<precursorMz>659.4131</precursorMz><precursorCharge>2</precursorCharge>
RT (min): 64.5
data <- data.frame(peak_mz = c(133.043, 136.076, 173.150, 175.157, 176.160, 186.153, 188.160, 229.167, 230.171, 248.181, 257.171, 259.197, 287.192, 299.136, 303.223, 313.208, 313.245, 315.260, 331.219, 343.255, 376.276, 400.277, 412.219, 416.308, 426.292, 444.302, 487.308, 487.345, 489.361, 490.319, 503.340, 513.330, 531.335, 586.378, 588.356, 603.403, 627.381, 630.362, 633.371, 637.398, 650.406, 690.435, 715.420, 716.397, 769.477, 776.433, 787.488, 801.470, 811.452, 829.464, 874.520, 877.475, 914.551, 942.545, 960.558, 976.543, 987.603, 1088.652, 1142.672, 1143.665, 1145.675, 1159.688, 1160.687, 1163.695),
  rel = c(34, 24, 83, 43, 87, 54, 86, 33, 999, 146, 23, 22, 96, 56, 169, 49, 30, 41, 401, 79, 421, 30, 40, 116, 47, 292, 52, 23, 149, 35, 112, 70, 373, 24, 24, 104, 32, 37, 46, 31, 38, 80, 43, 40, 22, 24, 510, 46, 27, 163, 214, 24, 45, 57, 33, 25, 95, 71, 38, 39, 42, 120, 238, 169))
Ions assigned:
230.171 tag ion
299.136 int(PSN)
303.223 a1
331.219 b1
376.276 y1
412.219 int(PSNL)
416.308 a2
426.292 b2-18
444.302 b2
489.361 y2
503.340 a3
531.335 b3
586.378 y3-17
603.403 y3
650.406 precursor-18^2+
690.435 y4
715.420 b5
769.477 y5-18
787.488 y5
801.470 a6
811.452 b6-18
829.464 b6
874.520 y6
914.551 a7
942.545 b7
987.603 y7
Proposed sequence: [TMT6plex]-TLSPSNLK[TMT6plex] [firm]
Elemental formula: C53[13C]8H106N12[15N]2O17
Monoisotopic mass: 1316.8069 Da
Mass error: +3.6 ppm
Matched intensity: 68%
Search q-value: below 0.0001

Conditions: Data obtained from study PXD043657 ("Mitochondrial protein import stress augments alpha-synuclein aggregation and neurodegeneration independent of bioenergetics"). Taxonomy: Mus musculus. Sample details: material: spinal cord, Triton X-100 insoluble fraction; extract: 0.5% Triton X-100 insoluble fraction. The sample was digested using trypsin. MS/MS acquired on Orbitrap Fusion Lumos.